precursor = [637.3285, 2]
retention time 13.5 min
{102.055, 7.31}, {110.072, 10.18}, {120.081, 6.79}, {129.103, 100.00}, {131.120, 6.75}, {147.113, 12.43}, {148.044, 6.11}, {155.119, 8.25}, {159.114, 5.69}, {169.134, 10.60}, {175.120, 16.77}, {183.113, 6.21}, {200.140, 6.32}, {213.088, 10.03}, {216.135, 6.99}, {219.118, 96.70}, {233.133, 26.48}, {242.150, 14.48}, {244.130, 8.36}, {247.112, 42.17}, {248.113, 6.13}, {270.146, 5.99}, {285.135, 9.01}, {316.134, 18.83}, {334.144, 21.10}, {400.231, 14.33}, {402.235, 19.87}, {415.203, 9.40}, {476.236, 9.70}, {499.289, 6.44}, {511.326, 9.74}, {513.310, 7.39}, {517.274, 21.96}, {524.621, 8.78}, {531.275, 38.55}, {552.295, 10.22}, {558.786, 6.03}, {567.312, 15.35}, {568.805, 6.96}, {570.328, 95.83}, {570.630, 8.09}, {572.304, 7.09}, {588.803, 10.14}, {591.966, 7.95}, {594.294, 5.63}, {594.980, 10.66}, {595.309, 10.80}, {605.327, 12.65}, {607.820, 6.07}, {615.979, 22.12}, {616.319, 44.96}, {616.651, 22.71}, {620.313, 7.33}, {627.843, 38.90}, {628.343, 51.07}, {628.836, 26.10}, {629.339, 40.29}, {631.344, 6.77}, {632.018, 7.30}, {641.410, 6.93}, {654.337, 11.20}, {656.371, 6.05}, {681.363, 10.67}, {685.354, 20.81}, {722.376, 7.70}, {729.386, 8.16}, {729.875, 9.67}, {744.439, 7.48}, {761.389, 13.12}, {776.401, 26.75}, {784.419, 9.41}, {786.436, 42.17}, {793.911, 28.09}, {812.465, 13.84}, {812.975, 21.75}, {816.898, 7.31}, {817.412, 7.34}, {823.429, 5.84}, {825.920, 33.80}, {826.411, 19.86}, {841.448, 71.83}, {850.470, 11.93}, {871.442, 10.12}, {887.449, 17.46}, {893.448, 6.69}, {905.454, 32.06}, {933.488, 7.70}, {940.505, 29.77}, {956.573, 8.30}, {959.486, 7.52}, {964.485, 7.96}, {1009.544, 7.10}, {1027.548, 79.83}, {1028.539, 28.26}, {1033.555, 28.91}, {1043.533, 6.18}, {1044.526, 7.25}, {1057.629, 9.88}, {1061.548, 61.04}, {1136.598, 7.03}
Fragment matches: 147.11 (y1); 402.24 (y4); 570.33 (y6); 685.35 (y7); 784.42 (y8); 841.45 (y9); 940.51 (y10); 1027.55 (y11); 247.11 (b2); 334.14 (b3); 129.10 (y1-H2O); 823.43 (y9-H2O); 1009.54 (y11-H2O); 183.11 (b2-CH4SO); 270.15 (b3-CH4SO); 316.13 (b3-H2O); 415.20 (b4-H2O); 219.12 (a2); 605.33 (p-CH4SO^2); 244.13 (internal SVG)
Peptide: M(ox)VSVGVDPAGPTK
Reliability: 0.99
Mass error: +3.2 ppm; Explained intensity: 36%; Backbone bonds with an ion: 8 of 12; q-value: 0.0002; Taxon: Acididesulfobacillus acetoxydans

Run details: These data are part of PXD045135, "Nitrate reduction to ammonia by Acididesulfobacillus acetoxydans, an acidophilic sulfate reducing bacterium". The sample was prepared from Acididesulfobacillus acetoxydans. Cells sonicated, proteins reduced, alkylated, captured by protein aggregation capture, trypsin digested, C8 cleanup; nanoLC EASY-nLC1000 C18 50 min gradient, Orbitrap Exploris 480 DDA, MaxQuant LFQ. Experimental condition: strain: DSM 29876; material: cells; medium: anoxic basal medium with glycerol and yeast extract; time: mid-exponential phase; treatment: sulfate as electron acceptor (20 mM sulfate). Proteins were subjected to digestion with trypsin. Mass spectrometer Orbitrap Exploris 480, fragmentation HCD.